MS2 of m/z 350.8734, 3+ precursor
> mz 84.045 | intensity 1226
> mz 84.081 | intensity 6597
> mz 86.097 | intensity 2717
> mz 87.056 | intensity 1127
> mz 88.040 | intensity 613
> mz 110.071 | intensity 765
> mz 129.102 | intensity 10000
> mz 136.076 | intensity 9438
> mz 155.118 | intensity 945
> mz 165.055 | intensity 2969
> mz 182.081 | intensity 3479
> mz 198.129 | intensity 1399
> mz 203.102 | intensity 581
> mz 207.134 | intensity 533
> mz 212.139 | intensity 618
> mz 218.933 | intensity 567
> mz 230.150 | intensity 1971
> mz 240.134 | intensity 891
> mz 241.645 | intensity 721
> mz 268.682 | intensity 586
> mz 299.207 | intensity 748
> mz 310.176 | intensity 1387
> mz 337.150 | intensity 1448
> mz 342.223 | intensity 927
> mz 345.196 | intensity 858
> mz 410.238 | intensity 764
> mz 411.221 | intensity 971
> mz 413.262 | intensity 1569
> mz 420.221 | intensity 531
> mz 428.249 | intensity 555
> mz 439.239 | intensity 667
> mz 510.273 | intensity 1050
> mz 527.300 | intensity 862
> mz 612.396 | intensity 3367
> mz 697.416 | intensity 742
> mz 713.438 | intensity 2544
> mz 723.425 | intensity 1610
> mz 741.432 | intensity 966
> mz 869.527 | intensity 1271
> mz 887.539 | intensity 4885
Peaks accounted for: 182.081 y1, 310.176 y2, 411.221 y3, 342.223 b3, 413.262 b4, 207.134 b4(2+), 527.300 b5, 741.432 b7, 869.527 b8, 410.238 y7-H2O(2+), 439.239 y8-NH3(2+), 198.129 b4-H2O(2+), 510.273 b5-NH3, 723.425 b7-H2O, 713.438 a7, 345.196 precursor-NH3(3+), 212.139 int TK-H2O, 230.150 int TK, 84.081 immonium K-NH3, 86.097 immonium L/I, 87.056 immonium N, 136.076 immonium Y
Top candidate: RGKANLTKY (99%)
Mods: none; Molecular formula: C46H79N15O13; Precursor error: +0.2 ppm; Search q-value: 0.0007; Source protein: DNA polymerase eta (POLH, Q9Y253); Residues: 84-92; Neutral mass: 1049.598 Da

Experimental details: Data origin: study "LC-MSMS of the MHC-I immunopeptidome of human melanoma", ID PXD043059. The sample was taken from Homo sapiens. Proteolytic digestion was not part of the sample preparation. The instrument in this experiment was orbitrap.